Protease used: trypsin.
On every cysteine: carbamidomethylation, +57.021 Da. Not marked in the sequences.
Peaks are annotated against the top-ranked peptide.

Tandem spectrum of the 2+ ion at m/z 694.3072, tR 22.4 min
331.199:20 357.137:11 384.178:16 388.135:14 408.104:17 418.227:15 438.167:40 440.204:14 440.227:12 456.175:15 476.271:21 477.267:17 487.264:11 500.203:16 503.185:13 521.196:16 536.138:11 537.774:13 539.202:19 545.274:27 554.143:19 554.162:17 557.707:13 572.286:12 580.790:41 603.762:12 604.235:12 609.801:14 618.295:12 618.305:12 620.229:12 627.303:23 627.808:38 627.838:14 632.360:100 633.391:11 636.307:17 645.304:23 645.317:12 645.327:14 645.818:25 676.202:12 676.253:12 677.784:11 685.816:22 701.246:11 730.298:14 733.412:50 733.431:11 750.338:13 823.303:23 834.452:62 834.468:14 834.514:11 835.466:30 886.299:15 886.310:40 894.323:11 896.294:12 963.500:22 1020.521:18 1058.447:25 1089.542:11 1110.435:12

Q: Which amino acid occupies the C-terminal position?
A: K, lysine.

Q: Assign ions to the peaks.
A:
456.175 b5-H3PO4
476.271 y4
536.138 b5-H2O
545.274 y11-H3PO4++
554.143 b5
580.790 y12-H3PO4++
632.360 y6
645.317 prec-H3PO4++
733.412 y7
834.452 y8
894.323 b9-H2O
963.500 y9
1020.521 y10
1089.542 y11-H3PO4

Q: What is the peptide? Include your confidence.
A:
- EAS[+79.9663]GETTGVDITK [confident]

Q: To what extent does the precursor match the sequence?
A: m/z (calc) = 694.3031; error = +6.0 ppm.

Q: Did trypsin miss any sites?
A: The peptide contains none.

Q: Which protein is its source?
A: Zinc finger CCCH domain-containing protein 11A (ZC3H11A, O75152), residues 541 to 553.

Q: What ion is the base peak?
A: m/z 632.360 is labelled y6, which refers to the last 6 residues (GVDITK), charge 1+.